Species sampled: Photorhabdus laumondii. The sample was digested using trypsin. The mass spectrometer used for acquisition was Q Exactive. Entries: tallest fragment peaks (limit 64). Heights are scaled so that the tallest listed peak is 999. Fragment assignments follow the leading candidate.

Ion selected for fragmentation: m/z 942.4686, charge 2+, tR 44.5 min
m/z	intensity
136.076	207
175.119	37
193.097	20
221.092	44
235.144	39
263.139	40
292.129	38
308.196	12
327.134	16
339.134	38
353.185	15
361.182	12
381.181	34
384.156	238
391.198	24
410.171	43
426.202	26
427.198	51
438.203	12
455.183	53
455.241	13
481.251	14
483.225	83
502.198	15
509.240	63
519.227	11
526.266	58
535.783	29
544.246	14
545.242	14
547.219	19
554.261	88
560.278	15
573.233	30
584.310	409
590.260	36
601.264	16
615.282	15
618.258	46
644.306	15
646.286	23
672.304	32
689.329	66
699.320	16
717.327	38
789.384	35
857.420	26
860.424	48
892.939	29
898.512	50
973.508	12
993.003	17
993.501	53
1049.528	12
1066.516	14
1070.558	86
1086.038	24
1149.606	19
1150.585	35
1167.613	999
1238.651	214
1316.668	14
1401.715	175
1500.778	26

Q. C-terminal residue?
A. Arginine, symbol R.

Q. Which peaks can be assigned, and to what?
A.
mz,ion
1167.613,y11
584.310,y11²⁺
384.156,b3
1238.651,y12
136.076,Y immonium
1401.715,y13
1070.558,y10
483.225,b4
689.329,a6
860.424,y8
221.092,b2
263.139,int. YV
235.144,int. YV-CO
717.327,b6
175.119,y1
1150.585,y11-NH3
789.384,y7
535.783,y10²⁺
1500.778,y14
426.202,int. YYV
646.286,b5
193.097,a2
1149.606,y11-H2O
327.134,int. YY
699.320,b6-H2O
560.278,y5
973.508,y9
308.196,int. PPI
361.182,y3

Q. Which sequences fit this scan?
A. GYYVYAPPIATQAQADR
Confidence: high, 99%

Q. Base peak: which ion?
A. The peak at m/z 1167.613 comes from y11, that is, the last 11 residues (PPIATQAQADR), charge 1+.

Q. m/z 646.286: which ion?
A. Assignment for m/z 646.286: b5, i.e. the first 5 residues (GYYVY), charge 1+.

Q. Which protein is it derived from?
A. DUF3383 family protein (GPY51_13675, A0A6L9JKJ2), residues 445 to 461.

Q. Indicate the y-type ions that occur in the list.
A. y1, y3, y5, y7, y8, y9, y10, y11, y12, y13 and y14.